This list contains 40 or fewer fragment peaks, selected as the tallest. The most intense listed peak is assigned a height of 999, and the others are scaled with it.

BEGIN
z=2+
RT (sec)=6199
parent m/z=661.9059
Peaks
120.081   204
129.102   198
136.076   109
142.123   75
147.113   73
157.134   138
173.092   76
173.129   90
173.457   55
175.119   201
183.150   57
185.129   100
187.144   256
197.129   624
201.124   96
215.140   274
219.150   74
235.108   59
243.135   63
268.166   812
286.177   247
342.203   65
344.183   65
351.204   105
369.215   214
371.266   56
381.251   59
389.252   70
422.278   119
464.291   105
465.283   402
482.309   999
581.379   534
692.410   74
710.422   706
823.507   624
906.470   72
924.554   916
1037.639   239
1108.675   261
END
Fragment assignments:
157.13  internal-AL-CO
173.09  internal-TA
175.12  y1
185.13  internal-AL
187.14  a2
197.13  b2-H2O
215.14  b2
243.14  internal-IE
268.17  b3-H2O
286.18  b3
342.20  internal-IEV
344.18  internal-TIE
381.25  b4-H2O
465.28  y4-NH3
482.31  y4
581.38  y5
692.41  y6-H2O
710.42  y6
823.51  y7
924.55  y8
1037.64  y9
1108.68  y10
ID: LTALTIEVPPLR (confidence 99%)
Formula: C61H107N15O17 | Monoisotopic mass: 1321.7969 Da | Mass error: +0.2 ppm | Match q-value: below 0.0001 | Protein match: Sigma-54 interaction domain protein (atoC, D5RBS7) | Protein positions: 303-314 | Observed mass: 1321.797 Da | Order not fixed by the main ion series: L1-T2, P9-L11

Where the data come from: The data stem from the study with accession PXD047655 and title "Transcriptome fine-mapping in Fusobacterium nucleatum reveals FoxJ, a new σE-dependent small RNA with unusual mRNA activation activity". Origin (species): Fusobacterium nucleatum subsp. nucleatum ATCC 23726. The sample: strain: ATCC 23726; material: cells; genome: NZ_CP028109.1. Enzymatic digestion was performed using trypsin. Fragmentation: HCD; instrument: Orbitrap Fusion.